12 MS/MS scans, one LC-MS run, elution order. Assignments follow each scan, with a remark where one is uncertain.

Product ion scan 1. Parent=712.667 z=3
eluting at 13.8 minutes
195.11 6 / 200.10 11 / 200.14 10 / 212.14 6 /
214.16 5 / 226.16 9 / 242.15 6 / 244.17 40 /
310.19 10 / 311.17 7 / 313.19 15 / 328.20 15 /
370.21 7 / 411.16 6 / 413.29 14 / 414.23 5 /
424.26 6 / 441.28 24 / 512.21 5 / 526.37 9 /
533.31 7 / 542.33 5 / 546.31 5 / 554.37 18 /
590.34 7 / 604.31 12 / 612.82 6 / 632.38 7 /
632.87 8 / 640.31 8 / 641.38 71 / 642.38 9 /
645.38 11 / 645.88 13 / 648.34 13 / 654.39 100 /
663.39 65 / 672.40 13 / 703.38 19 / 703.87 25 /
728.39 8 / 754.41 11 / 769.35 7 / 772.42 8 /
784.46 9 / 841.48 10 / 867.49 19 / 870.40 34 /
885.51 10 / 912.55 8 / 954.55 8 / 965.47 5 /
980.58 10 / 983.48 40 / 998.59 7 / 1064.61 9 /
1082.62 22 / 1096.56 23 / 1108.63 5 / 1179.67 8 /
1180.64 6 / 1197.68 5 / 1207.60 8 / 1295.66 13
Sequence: QLTC(+57.02)PEEDKREIQPS(+79.97)PK with an M+1 precursor 55% or another sequence or form 45%
Fragment assignments:
244.17  y2 +PK
411.16  y3 +S(+79.97)
242.15  b2 +QL
226.16  y2-H2O
313.19  y3-H3PO4
1064.61  y9-H3PO4
1179.67  y10-H3PO4
214.16  a2

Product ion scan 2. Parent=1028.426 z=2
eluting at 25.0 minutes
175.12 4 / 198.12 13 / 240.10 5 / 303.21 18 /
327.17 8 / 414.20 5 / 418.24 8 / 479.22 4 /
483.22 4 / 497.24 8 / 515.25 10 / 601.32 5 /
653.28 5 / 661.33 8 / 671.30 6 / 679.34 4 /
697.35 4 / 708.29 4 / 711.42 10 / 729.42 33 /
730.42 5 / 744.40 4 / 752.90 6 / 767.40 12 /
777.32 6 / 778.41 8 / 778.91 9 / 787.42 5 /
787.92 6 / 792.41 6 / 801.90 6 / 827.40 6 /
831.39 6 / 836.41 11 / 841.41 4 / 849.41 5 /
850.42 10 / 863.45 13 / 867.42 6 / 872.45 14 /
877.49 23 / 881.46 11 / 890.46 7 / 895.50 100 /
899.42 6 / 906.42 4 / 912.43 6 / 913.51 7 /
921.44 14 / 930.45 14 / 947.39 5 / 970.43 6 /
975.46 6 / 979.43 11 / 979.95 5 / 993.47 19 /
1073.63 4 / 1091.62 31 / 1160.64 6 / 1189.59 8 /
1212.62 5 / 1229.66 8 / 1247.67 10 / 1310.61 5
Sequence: T(+79.97)SSKESS(+79.97)PVPS(+79.97)PTLDRK 25% or TSS(+79.97)KESS(+79.97)PVPS(+79.97)PTLDRK 20% or TS(+79.97)SKESS(+79.97)PVPS(+79.97)PTLDRK 15% or TSS(+79.97)KES(+79.97)SPVPS(+79.97)PTLDRK 10% or another sequence or form 30%
These differ only in where the modification sits.
Fragment assignments (first sequence):
303.21  y2 +RK
418.24  y3 +D
729.42  y6 +PTL
993.47  y8 +PS(+79.97)
497.24  y8 2+
1189.59  y10 +PV
711.42  y6-H2O
895.50  y8-H3PO4
975.46  y8-H2O
1091.62  y10-H3PO4
801.90  y14-H3PO4 2+
515.25  b5-H3PO4
979.43  prec-H3PO4 2+

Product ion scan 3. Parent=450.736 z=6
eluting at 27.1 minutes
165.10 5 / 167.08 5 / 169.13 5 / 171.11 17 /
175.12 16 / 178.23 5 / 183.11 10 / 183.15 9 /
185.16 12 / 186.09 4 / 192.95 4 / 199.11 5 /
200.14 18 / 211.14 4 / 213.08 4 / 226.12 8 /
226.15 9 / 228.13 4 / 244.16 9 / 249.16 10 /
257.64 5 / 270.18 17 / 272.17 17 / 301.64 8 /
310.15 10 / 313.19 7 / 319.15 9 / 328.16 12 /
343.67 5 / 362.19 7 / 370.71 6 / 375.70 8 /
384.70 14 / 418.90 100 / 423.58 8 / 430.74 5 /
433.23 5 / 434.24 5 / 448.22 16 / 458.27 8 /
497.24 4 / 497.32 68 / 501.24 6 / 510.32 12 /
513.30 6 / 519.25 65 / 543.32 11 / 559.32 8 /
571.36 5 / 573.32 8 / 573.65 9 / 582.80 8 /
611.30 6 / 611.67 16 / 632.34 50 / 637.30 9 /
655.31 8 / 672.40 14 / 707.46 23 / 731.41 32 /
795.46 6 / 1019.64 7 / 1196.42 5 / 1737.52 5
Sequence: KGGHSSTLPES(+79.97)FENKPSKPIPKPR with an M+1 precursor 80% or another sequence or form 20%
Fragment assignments:
175.12  y1 +R
272.17  y2 +P
497.32  y4 +PK
249.16  y4 2+
707.46  y6 +PI
1019.64  y9 +PSK
510.32  y9 2+
513.30  y13 3+
655.31  b7
328.16  b7 2+
384.70  b8 2+ +L
433.23  b9 2+ +P
226.12  b3-NH3
362.19  b4-H2O
637.30  b7-H2O
319.15  b7-H2O 2+
375.70  b8-H2O 2+
434.24  prec-H3PO4 6+
313.19  int(KPS)
519.25  int(FENK)

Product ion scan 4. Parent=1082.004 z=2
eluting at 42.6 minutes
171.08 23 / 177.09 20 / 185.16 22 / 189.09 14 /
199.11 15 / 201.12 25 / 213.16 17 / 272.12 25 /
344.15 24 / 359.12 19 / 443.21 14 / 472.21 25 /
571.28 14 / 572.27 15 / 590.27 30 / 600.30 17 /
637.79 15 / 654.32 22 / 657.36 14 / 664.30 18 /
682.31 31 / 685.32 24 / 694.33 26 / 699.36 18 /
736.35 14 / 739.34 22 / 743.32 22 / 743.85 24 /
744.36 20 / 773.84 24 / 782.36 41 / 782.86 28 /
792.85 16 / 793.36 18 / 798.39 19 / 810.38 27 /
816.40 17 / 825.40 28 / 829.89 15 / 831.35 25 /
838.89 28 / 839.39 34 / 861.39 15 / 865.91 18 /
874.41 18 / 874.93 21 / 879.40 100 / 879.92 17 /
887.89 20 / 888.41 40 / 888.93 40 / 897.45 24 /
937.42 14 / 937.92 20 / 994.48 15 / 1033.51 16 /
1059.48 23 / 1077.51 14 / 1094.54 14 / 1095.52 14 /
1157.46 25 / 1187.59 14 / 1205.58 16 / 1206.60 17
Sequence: TSTPTGHGAS(+79.97)PTKQDDLVISA 90% or TSTPTGHGASPT(+79.97)KQDDLVISA 5%
These differ only in where the modification sits.
Backbone bonds with an ion: 9 of 20; Termini: one end was not made by the enzyme
Fragment assignments (first sequence):
177.09  y2 +SA
189.09  b2 +TS
682.31  b7
739.34  b8 +G
810.38  b9 +A
773.84  b15 2+
831.35  b16 2+ +D
887.89  b17 2+ +L
937.42  b18 2+ +V
829.89  y16-NH3 2+
879.92  y17-H2O 2+
171.08  b2-H2O
272.12  b3-H2O
664.30  b7-H2O
879.40  b10-H3PO4
1077.51  b12-H3PO4
1157.46  b12-H2O
1205.58  b13-H3PO4
782.36  b16-H3PO4 2+
838.89  b17-H3PO4 2+
654.32  a7
344.15  int(DDL)
359.12  int(QDD)
443.21  int(DDLV)
472.21  int(QDDL)
685.32  int(PTKQDD)
839.39  b17-H3PO4 2+ isotope
937.92  b18 2+ isotope

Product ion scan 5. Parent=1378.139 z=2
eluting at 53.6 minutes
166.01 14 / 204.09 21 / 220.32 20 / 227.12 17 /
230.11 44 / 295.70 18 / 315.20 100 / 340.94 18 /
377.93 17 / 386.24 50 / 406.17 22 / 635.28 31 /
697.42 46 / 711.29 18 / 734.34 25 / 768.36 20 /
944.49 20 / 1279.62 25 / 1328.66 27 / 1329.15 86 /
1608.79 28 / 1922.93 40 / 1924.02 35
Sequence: TQYNQVPSEDFERAPQS(+79.97)PTLAPAK with an M+1 precursor 75% or TQYNQVPS(+79.97)EDFERAPQSPTLAPAK with an M+1 precursor 10%
These differ only in where the modification sits.
Fragment assignments (first sequence):
315.20  y3 +PAK
386.24  y4 +A
697.42  y7 +PTL
230.11  b2 +TQ
635.28  b5 +YNQ
734.34  b6 +V
1922.93  y18-H3PO4
1328.66  prec-H3PO4 2+
406.17  int(QYN)

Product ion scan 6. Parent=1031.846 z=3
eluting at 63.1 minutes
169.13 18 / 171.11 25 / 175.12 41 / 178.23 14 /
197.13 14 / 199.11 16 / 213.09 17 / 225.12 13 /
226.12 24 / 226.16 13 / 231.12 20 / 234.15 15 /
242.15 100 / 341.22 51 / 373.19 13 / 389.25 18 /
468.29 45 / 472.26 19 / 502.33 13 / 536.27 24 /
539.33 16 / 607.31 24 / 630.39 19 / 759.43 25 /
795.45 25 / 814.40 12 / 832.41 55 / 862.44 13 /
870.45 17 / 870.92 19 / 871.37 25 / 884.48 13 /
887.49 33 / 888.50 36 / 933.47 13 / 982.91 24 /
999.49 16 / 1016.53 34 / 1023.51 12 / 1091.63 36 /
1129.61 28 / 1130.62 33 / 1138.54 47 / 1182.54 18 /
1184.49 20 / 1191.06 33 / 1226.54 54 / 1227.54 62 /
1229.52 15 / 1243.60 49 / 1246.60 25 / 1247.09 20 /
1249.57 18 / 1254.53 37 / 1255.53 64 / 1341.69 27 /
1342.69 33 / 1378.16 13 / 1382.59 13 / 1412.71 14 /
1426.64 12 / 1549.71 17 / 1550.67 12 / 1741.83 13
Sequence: LQVMIQPSEDIVRPEN(+0.98)GPEQPQAGSSASK 80% or another sequence or form 20%
Fragment assignments:
234.15  y2 +SK
536.27  y6
607.31  y7 +A
832.41  y9 +PQ
1243.60  y13
870.92  y17 2+
1191.06  y23 2+
242.15  b2 +LQ
341.22  b3 +V
472.26  b4 +M
814.40  y9-H2O
1182.54  y23-NH3 2+
1246.60  y24-NH3 2+
225.12  b2-NH3
373.19  int(MIQ)

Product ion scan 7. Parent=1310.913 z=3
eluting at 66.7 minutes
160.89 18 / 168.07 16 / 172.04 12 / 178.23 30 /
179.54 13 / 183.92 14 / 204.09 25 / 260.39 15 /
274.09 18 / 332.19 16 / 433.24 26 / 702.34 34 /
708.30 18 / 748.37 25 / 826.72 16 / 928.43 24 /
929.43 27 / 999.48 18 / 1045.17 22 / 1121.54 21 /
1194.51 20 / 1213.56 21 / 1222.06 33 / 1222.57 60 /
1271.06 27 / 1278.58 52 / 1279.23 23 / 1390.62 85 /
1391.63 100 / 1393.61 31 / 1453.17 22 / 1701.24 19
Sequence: FEDYLREPAPGDPGC(+57.02)GPEELRPPSPAS(+79.97)PEGPDTGQK with an M+1 precursor 40% or FEDYLREPAPGDPGC(+57.02)GPEELRPPS(+79.97)PASPEGPDTGQK with an M+1 precursor 20% or another sequence or form 40%
These differ only in where the modification sits.
Fragment assignments (first sequence):
332.19  y3 +GQK
433.24  y4 +T
702.34  y7 +GPD
928.43  y9 +PE
1121.54  b9
1390.62  b12 +PGD
1391.63  y28-H3PO4 2+
929.43  y9 isotope

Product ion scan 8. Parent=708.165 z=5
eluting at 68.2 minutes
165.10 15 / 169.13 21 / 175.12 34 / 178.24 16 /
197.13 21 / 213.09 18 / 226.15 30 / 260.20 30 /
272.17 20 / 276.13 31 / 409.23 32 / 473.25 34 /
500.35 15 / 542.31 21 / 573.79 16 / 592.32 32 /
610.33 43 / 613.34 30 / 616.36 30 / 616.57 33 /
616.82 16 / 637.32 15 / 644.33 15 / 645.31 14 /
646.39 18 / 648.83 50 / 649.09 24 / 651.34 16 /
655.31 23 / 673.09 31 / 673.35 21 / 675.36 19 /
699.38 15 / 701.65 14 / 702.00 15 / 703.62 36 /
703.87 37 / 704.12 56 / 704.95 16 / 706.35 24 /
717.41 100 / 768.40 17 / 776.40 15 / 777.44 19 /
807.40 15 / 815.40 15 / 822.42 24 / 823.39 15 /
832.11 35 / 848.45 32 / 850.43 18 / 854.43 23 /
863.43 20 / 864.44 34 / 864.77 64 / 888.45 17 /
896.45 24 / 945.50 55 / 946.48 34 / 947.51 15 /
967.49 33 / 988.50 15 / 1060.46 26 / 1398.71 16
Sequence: FQEHIIQAPKPVEAIKRPS(+79.97)PDEPMTNLELK with an M+1 precursor 90%
Backbone bonds with an ion: 10 of 29
Fragment assignments:
260.20  y2 +LK
616.36  y5 +NLE
717.41  y6 +T
848.45  y7 +M
945.50  y8 +P
473.25  y8 2+
276.13  b2 +FQ
655.31  b5 +EHI
768.40  b6 +I
896.45  b7 +Q
967.49  b8 +A
864.44  b22 3+
637.32  b5-H2O
864.77  b22 3+ isotope

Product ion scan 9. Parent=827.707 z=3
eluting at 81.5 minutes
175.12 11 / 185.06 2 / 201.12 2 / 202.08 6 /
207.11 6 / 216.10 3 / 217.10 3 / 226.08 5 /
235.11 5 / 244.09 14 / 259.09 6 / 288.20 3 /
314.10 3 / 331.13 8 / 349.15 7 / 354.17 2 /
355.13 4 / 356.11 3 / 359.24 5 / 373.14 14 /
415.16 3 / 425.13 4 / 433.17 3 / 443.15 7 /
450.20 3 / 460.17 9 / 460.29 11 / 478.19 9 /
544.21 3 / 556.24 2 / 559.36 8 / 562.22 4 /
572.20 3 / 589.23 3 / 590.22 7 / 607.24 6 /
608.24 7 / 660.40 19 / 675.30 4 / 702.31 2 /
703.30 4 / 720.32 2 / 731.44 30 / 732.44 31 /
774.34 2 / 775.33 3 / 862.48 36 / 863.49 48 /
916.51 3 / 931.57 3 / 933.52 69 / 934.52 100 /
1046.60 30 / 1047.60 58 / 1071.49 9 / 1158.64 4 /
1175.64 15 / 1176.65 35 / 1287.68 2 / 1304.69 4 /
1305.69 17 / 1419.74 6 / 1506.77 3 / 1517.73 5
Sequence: no confident match

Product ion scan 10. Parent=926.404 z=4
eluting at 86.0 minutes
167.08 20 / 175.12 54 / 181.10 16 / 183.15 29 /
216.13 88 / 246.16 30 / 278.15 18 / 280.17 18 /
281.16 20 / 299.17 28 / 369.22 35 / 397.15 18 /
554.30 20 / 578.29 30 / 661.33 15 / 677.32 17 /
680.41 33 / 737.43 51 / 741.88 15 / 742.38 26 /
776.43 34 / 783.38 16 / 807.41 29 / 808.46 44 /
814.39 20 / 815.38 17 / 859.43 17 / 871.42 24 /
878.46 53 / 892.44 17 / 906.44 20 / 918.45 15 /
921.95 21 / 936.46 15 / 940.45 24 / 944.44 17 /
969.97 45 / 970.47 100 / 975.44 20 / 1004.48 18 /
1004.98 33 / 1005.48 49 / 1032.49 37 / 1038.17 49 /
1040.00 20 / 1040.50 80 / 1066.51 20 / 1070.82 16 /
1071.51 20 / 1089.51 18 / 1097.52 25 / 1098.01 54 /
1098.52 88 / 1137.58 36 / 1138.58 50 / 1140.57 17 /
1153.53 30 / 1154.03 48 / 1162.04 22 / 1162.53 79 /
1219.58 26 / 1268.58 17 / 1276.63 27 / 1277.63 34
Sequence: SKT(+79.97)PPSNLS(+79.97)PIEDAS(+79.97)PTEELRQAAEMEELHR 70% or SKT(+79.97)PPS(+79.97)NLSPIEDAS(+79.97)PTEELRQAAEMEELHR 10% or another sequence or form 20%
These differ only in where the modification sits.
Fragment assignments (first sequence):
175.12  y1 +R
554.30  y4 +ELH
814.39  y6 +ME
741.88  y12 2+
969.97  y16 2+
216.13  b2 +SK
397.15  b3 +T(+79.97)
1004.48  y17-H3PO4 2+
1040.00  y18-H3PO4 2+
1097.52  y19-H3PO4 2+
1162.04  y20-H3PO4 2+
299.17  b3-H3PO4
742.38  y12 2+ isotope
970.47  y16 2+ isotope
1004.98  y17-H3PO4 2+ isotope
1005.48  y17-H3PO4 2+ 2nd isotope
1098.01  y19-H3PO4 2+ isotope
1098.52  y19-H3PO4 2+ 2nd isotope

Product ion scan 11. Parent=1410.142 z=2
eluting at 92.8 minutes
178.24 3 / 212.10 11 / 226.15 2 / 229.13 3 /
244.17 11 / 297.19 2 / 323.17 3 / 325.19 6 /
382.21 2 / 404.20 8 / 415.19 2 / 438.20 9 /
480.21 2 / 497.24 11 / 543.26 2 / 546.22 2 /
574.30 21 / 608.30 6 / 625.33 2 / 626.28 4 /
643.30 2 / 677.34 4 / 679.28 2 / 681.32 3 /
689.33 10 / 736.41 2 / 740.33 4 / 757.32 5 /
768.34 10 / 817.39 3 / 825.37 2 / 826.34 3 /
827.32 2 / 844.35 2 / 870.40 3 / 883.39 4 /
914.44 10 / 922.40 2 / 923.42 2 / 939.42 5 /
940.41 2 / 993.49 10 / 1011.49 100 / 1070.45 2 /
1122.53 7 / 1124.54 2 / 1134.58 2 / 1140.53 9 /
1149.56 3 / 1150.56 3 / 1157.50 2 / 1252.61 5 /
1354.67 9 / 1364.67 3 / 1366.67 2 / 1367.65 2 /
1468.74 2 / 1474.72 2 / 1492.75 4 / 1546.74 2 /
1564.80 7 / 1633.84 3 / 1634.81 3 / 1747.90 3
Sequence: SMPNLGDEMLSPIT(+79.97)LEPPQN(+0.98)GLC(+57.02)PK 90%
Backbone bonds with an ion: 10 of 24
Fragment assignments:
244.17  y2 +PK
404.20  y3 +C(+57.02)
574.30  y5 +GL
689.33  y6 +N(+0.98)
817.39  y7 +Q
914.44  y8 +P
1011.49  y9 +P
1140.53  y10 +E
543.26  b5
844.35  b8 +GDE
226.15  y2-H2O
1122.53  y10-H2O
1633.84  y15-H3PO4
826.34  b8-H2O
827.32  b8-NH3
1070.45  b10-H2O
1157.50  b11-H2O
212.10  int(PN)
323.17  int(PPQ)
325.19  int(PNL)
382.21  int(PNLG)
438.20  int(PPQN(+0.98))
497.24  int(PNLGD)
608.30  int(PPQN(+0.98)GL)
626.28  int(PNLGDE)

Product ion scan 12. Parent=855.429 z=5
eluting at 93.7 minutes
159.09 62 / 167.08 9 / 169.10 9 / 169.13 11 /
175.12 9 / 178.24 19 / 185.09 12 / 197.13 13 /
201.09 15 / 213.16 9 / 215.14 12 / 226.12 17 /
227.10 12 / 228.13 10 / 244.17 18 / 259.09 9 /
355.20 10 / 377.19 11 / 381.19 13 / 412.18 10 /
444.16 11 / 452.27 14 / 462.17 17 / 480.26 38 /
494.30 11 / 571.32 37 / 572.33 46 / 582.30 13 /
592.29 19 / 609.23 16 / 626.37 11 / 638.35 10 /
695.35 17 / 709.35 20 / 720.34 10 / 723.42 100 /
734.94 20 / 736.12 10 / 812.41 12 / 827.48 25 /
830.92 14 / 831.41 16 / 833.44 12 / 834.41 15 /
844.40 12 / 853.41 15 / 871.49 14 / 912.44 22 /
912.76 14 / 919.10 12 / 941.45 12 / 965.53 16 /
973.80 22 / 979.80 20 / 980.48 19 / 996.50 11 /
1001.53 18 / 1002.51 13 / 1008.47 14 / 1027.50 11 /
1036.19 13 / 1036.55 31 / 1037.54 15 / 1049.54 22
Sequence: VPSAPGQESPVPDTKST(+79.97)PPTRNEPTTPSWLAEIPPWVPK with an M+2 precursor 25% or VPSAPGQESPVPDTKS(+79.97)TPPTRNEPTTPSWLAEIPPWVPK with an M+2 precursor 10% or VPSAPGQESPVPDTKSTPPTRNEPTT(+79.97)PSWLAEIPPWVPK with an M+2 precursor 5% or VPSAPGQESPVPDT(+79.97)KSTPPTRNEPTTPSWLAEIPPWVPK with an M+2 precursor 5% or another sequence or form 55%
These differ only in where the modification sits.
Fragment assignments (first sequence):
244.17  y2 +PK
626.37  y5 +PWV
723.42  y6 +P
197.13  b2 +VP
355.20  b4 +SA
853.41  b9
1049.54  b11 +PV
830.92  b17-H3PO4 2+
169.13  a2
226.12  int(APG)
381.19  int(PPW)
412.18  int(PGQE)
452.27  int(PPTR)
480.26  int(PPWV)
695.35  int(PPTRNE)
159.09  immonium W
831.41  b17-H3PO4 2+ isotope

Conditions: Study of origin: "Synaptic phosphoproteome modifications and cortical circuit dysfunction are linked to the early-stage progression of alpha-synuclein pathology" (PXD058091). The sample was taken from Mus musculus. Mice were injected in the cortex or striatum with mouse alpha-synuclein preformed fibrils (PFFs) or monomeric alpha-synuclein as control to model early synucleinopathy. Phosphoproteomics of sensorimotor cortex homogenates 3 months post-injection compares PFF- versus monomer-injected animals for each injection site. Cortex homogenized in ammonium bicarbonate with inhibitors, acetone precipitated, reduced/alkylated (iodoethanol), barocycler trypsin digestion, C18 desalting, PolyMAC phosphopeptide enrichment; nanoLC C18 160-min gradient, Orbitrap Fusion Lumos DDA HCD. The sample: strain: C57; material: sensorimotor cortex homogenate; treatment: alpha-synuclein preformed fibrils; time: 3 months post-injection; extract: phosphopeptide enrichment (PolyMAC). Protease for the digest: trypsin. Mass spectrometer Orbitrap Fusion Lumos, fragmentation HCD.